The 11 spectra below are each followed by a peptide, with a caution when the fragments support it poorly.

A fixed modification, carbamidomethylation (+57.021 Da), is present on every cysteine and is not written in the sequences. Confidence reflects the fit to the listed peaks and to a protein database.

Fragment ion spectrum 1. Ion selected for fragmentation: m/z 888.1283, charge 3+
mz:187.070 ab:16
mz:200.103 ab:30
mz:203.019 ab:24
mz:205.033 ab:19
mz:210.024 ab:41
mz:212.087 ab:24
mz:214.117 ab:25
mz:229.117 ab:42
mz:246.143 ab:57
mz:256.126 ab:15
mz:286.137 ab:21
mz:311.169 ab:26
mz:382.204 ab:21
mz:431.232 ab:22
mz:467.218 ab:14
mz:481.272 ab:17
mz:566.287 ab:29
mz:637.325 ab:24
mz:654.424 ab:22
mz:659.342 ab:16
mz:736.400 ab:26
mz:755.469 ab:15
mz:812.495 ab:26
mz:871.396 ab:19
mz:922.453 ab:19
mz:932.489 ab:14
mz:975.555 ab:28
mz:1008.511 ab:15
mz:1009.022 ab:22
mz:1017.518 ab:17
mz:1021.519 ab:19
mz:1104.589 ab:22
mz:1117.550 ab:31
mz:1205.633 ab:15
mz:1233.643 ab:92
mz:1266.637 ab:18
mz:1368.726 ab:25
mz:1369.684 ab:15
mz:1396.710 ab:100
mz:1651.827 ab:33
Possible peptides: {"IRITGITGYEEYPASPNVAVGEVNL": 0.90}
Monoisotopic mass: 2661.3650 Da
Measured neutral mass: 2661.363 Da
Residues whose order the peaks leave open: I1-I6, P13-S15, P16-V23, N24-L25
Annotation: internal GE 187.07 | internal NV 214.12 | y2-NH3 229.12 | y2 246.14 | internal PAS 256.13 | internal VGE 286.14 | internal PNV 311.17 | internal PNVA 382.20 | internal PASPN 467.22 | internal PNVAV 481.27 | internal PASPNV 566.29 | b6 654.42 | b7 755.47 | b8 812.50 | b9 975.56 | b19-NH3++ 1008.51 | b10 1104.59 | b11 1233.64 | y24-NH3++ 1266.64 | b12 1396.71 | b15 1651.83

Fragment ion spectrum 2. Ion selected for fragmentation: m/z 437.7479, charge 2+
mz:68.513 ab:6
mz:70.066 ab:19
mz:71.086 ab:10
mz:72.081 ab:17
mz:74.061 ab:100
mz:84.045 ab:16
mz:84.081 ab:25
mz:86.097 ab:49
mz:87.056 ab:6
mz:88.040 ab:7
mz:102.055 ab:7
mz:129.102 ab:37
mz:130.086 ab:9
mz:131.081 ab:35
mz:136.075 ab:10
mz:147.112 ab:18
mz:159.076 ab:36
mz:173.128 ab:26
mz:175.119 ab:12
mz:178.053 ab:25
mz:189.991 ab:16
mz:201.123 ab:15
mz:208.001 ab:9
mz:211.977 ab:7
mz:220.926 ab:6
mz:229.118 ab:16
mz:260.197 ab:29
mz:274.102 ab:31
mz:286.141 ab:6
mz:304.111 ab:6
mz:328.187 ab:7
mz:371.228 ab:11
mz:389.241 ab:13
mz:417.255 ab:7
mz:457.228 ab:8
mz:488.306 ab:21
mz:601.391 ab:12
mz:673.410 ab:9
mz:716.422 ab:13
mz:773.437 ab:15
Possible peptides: {"TGDIVEIK": 0.99}
Monoisotopic mass: 873.4807 Da
Measured neutral mass: 873.481 Da
Residues whose order the peaks leave open: none
Annotation: Imm-V 72.08 | a1 74.06 | Imm-E-H2O 84.05 | Imm-K-NH3 84.08 | Imm-L/I 86.10 | Imm-D 88.04 | Imm-E 102.06 | y1-H2O 129.10 | y1-NH3 130.09 | a2 131.08 | y1 147.11 | b2 159.08 | internal DI-CO 201.12 | internal DI 229.12 | y2 260.20 | b3 274.10 | internal GDI 286.14 | internal DIV 328.19 | y3-H2O 371.23 | y3 389.24 | internal DIVE 457.23 | y4 488.31 | y5 601.39 | y6 716.42 | y7 773.44

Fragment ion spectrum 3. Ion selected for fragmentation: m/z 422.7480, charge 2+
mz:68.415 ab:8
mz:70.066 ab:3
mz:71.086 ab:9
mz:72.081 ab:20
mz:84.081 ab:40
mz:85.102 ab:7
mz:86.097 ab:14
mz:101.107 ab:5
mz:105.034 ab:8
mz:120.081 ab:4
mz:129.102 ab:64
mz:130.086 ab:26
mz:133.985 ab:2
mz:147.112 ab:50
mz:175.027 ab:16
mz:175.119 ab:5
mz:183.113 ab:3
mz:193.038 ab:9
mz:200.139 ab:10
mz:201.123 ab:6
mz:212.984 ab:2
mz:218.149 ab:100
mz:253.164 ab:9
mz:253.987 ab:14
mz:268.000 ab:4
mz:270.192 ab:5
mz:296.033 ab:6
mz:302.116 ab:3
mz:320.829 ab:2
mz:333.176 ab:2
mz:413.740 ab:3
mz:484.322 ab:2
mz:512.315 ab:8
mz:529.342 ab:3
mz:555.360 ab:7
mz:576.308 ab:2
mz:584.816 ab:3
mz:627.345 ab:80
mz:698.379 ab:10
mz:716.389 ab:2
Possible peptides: {"LRIEDAK": 0.90}
Monoisotopic mass: 843.4814 Da
Measured neutral mass: 843.481 Da
Residues whose order the peaks leave open: L1-R2, I3-E4
Annotation: Imm-K-NH3 84.08 | Imm-L/I 86.10 | Imm-K 101.11 | y1-H2O 129.10 | y1-NH3 130.09 | y1 147.11 | y2-H2O 200.14 | y2-NH3 201.12 | y2 218.15 | b2-NH3 253.16 | b2 270.19 | y3 333.18 | precursor-H2O++ 413.74 | a4 484.32 | b4 512.32 | b5 627.35 | b6 698.38

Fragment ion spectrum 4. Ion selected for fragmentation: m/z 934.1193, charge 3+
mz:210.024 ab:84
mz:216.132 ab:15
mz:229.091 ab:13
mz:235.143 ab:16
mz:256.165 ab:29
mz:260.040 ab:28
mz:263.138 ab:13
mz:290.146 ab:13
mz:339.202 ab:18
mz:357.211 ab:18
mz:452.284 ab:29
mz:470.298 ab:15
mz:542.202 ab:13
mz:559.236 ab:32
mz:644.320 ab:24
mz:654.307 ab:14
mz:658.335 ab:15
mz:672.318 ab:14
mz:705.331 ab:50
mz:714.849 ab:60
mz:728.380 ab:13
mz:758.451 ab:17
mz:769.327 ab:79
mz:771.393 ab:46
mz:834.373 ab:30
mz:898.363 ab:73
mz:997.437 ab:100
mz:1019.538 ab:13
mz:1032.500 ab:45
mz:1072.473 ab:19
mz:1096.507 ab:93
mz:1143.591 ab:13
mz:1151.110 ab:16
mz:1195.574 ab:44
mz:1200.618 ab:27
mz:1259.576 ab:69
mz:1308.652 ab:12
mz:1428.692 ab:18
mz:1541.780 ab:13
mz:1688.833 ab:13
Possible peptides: {"GVVTLEEGKSAENNLYVVEGM[Oxidation]QFDR": 0.99}
Monoisotopic mass: 2799.3385 Da
Measured neutral mass: 2799.336 Da
Residues whose order the peaks leave open: G1-V3, G8-E12, G20-F23, D24-R25
Annotation: internal KS 216.13 | internal NN 229.09 | internal YV-CO 235.14 | b3 256.17 | internal YV 263.14 | y2 290.15 | b4-H2O 339.20 | b4 357.21 | b5-H2O 452.28 | b5 470.30 | y6-CH4SO 705.33 | b14++ 714.85 | b7 728.38 | y6 769.33 | b15++ 771.39 | y7-CH4SO 834.37 | y7 898.36 | y8 997.44 | y9 1096.51 | y10-CH4SO 1195.57 | b12 1200.62 | y10 1259.58 | y11-CH4SO 1308.65 | b14 1428.69 | b15 1541.78

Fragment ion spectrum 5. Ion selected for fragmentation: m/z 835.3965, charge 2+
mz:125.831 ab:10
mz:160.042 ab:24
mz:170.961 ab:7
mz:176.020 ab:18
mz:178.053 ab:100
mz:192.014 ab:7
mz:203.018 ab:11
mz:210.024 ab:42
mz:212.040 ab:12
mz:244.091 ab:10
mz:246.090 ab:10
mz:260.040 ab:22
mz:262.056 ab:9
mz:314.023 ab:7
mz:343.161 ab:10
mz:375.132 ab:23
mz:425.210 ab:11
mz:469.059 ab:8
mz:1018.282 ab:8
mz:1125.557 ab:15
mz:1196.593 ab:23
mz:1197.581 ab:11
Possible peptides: {"MNEVAEESKQVSYR": 0.90}
Monoisotopic mass: 1668.7777 Da
Measured neutral mass: 1668.778 Da
Residues whose order the peaks leave open: M1-N2, E6-V11, S12-R14
Annotation: b2 246.09 | internal NEV 343.16 | b3 375.13 | y3 425.21 | y9 1125.56 | y10 1196.59

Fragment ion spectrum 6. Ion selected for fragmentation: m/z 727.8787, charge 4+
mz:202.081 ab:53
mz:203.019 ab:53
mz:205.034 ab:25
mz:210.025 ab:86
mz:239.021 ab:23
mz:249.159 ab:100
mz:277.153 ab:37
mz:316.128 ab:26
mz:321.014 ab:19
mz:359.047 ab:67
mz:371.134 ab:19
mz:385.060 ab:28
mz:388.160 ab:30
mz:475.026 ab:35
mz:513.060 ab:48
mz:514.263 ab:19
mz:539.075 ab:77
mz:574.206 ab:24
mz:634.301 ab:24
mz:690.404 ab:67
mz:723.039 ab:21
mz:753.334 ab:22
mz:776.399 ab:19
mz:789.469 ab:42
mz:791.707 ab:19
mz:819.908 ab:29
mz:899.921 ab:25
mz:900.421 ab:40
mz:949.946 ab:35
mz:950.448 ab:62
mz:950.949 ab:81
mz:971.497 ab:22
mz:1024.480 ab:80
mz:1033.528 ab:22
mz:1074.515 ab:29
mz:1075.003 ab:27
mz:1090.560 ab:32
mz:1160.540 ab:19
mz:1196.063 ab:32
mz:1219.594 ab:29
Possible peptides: {"YLPVNIKDIETAGFQEGDEVSLETLK": 0.60, "something else": 0.40}
Measured neutral mass: 2907.486 Da
Annotation: a2 249.16 | b2 277.15 | y6 690.40 | y7 789.47 | y9 1033.53 | y10 1090.56 | y11 1219.59

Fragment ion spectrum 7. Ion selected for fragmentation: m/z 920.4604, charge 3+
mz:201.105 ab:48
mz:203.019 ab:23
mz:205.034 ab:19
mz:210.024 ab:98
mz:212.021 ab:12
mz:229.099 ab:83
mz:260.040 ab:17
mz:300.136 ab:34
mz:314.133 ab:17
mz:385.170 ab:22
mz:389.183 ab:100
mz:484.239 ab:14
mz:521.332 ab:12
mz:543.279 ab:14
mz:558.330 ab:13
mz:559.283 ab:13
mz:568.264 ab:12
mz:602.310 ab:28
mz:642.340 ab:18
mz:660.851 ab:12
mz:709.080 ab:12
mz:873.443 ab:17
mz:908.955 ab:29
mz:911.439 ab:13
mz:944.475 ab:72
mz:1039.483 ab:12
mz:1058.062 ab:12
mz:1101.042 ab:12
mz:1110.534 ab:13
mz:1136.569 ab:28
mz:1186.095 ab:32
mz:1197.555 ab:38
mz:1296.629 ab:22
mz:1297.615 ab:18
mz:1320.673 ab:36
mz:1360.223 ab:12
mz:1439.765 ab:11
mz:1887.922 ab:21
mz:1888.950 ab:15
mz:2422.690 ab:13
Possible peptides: {"KAVEIHHGWYVPDAAAAAPSEAVPMAA": 0.90}
Monoisotopic mass: 2758.3537 Da
Measured neutral mass: 2758.359 Da
Residues whose order the peaks leave open: K1-V11, P12-A16, P19-E21, P24-A27
Annotation: internal PMA 300.14 | internal PSE 314.13 | internal APSE 385.17 | y4 389.18 | internal PSEAV 484.24 | y6 559.28 | b10-H2O++ 602.31 | b11++ 660.85 | b16++ 873.44 | b17++ 908.96 | b18++ 944.48 | b21++ 1101.04 | b22++ 1136.57 | b23++ 1186.10 | b11 1320.67 | b18 1887.92

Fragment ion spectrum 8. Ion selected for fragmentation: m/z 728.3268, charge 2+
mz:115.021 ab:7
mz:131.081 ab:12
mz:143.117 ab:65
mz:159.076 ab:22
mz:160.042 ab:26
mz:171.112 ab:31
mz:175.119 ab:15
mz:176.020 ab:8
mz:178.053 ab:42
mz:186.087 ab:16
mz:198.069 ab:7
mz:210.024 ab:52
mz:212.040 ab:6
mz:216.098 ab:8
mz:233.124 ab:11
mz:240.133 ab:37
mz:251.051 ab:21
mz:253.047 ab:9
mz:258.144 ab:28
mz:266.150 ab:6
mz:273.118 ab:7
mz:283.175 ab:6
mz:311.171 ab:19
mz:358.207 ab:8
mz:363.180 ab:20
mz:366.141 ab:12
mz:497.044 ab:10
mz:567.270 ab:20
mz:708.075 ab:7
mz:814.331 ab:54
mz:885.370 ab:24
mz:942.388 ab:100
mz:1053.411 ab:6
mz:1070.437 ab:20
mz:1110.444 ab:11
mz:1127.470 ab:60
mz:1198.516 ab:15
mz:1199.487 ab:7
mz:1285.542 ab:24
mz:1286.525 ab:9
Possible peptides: {"GISAGQGASCGFGMR": 0.99}
Monoisotopic mass: 1454.6395 Da
Protein's organism: Arabidopsis thaliana
Measured neutral mass: 1454.639 Da
Residues whose order the peaks leave open: G1-I2, S9-C10, G11-F12, G13-M14
Annotation: internal SA-CO 131.08 | a2 143.12 | internal SA 159.08 | b2 171.11 | y1 175.12 | internal GQ 186.09 | internal SAG 216.10 | b3-H2O 240.13 | b3 258.14 | b4-H2O 311.17 | y3 363.18 | y5 567.27 | y7 814.33 | y8 885.37 | y9 942.39 | y10-NH3 1053.41 | y10 1070.44 | y11-NH3 1110.44 | y11 1127.47 | y12 1198.52 | y13 1285.54

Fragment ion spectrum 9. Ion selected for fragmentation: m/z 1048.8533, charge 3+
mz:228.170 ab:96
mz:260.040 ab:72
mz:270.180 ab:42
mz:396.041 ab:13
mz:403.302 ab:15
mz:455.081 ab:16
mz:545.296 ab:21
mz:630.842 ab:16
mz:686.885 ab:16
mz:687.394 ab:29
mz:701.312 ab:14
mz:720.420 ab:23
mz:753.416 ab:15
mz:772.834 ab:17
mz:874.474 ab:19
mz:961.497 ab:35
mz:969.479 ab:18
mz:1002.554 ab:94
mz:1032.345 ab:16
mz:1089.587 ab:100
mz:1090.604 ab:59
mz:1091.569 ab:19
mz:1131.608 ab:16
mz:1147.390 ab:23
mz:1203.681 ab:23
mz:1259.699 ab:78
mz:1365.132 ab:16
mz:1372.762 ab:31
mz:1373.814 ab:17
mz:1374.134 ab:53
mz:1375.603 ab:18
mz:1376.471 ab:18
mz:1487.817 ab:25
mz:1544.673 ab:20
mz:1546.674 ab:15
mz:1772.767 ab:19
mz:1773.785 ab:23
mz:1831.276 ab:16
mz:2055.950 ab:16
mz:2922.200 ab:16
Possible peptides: {"GIVKPEESETDEDDLDLGISPNATSEKKK": 0.90}
Monoisotopic mass: 3143.5358 Da
Measured neutral mass: 3143.538 Da
Residues whose order the peaks leave open: G1-V3, P5-E7, S8-E9, T10-D14, G18-I19, P21-A23, T24-E26
Annotation: internal VK 228.17 | b3 270.18 | y3 403.30 | y10++ 545.30 | y13++ 686.89 | y6 720.42 | b7 753.42 | b14++ 772.83 | b9 969.48 | y9 1002.55 | y10 1089.59 | y12 1259.70 | y25-H2O++ 1365.13 | y13 1372.76 | y25++ 1374.13 | y14 1487.82 | b14 1544.67 | b16 1772.77 | b16 M+1 1773.79 | b19 2055.95

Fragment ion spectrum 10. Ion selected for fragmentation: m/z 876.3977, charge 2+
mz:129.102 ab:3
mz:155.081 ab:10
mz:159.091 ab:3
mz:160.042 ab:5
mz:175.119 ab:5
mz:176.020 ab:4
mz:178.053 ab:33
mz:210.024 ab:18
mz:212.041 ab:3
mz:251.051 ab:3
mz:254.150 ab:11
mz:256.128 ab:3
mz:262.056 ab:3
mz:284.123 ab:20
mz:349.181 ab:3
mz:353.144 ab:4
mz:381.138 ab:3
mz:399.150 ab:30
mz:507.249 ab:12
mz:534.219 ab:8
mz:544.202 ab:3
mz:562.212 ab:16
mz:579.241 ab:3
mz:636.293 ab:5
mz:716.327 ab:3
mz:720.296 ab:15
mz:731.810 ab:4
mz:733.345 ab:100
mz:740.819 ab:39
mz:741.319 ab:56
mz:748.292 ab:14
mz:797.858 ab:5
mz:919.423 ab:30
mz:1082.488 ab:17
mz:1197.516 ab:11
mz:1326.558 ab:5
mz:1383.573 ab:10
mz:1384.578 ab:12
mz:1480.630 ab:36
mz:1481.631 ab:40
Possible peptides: {"ASIPGEDYWPEGTSSR": 0.99}
Monoisotopic mass: 1750.7798 Da
Protein's organism: Arabidopsis thaliana
Measured neutral mass: 1750.781 Da
Residues whose order the peaks leave open: A1-I3, G12-T13
Annotation: internal PG 155.08 | Imm-W 159.09 | y1 175.12 | b3-H2O 254.15 | internal PGE 284.12 | y3 349.18 | internal PGED 399.15 | y5 507.25 | internal PGEDY 562.21 | y6 636.29 | y13-H2O++ 731.81 | y7 733.35 | y13++ 740.82 | y13++ M+1 741.32 | internal PGEDYW 748.29 | y8 919.42 | y9 1082.49 | y10 1197.52 | y11 1326.56 | y12 1383.57 | y12 M+1 1384.58 | y13 1480.63 | y13 M+1 1481.63

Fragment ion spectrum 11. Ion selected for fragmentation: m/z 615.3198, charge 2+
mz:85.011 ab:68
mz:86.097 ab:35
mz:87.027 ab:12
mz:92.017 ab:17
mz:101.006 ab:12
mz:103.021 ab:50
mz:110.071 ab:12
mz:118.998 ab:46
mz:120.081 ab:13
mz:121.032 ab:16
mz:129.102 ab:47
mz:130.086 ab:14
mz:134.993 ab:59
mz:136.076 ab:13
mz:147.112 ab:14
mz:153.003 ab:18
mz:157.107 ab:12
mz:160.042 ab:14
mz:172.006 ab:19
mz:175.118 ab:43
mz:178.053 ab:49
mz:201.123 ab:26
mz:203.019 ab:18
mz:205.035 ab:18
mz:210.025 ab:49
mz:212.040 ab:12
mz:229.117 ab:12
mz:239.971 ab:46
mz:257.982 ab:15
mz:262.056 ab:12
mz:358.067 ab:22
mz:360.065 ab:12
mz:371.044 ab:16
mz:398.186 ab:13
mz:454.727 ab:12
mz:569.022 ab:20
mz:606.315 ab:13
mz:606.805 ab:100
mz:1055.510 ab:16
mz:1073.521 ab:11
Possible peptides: {"RANQMHGLFR": 0.90}
Monoisotopic mass: 1228.6247 Da
Measured neutral mass: 1228.625 Da
Residues whose order the peaks leave open: A2-G7
Annotation: Imm-L/I 86.10 | Imm-H 110.07 | Imm-F 120.08 | y1-H2O 157.11 | y1 175.12 | b7++ 398.19 | b8++ 454.73 | precursor-H2O++ 606.32 | precursor-NH3++ 606.81 | b9 1055.51 | y9 1073.52

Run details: The biological material was derived from Arabidopsis thaliana. For digestion, trypsin was used. The measurements were made on Q Exactive.